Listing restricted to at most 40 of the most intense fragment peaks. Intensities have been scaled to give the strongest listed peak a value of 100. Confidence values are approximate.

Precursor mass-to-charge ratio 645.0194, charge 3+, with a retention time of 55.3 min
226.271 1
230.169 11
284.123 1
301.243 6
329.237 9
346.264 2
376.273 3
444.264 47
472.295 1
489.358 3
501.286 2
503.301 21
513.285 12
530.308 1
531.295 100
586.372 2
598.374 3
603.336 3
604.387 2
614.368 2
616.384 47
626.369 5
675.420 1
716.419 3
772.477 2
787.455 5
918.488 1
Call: [+229.1629]-LEMIAMENPADLK[+229.1629]
Match probability: 0.90
Lower-ranked matches: none
Monoisotopic mass: 1932.0466 Da | Error: -5.3 ppm | Backbone bonds with an ion: 10 of 12 | From protein: Ubiquitin-protein ligase E3A (UBE3A, Q05086) | Position in protein: 540-552 | Organism: Homo sapiens
Explained peaks:
- cleaved tag, 230.169
- y1, 376.273
- b2, 472.295
- y2, 489.358
- y3-H2O, 586.372
- b3, 603.336
- y3, 604.387
- y4, 675.420
- b4, 716.419
- y5, 772.477
- b5, 787.455
- b6, 918.488

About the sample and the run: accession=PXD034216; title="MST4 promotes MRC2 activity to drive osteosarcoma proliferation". Sample source (organism): Homo sapiens. The sample: strain: SaOS-2; material: osteosarcoma cells; tmt mix: MST4 overexpression and empty vector control, three replicates each. Protease: trypsin. These are HCD spectra acquired on Orbitrap Fusion.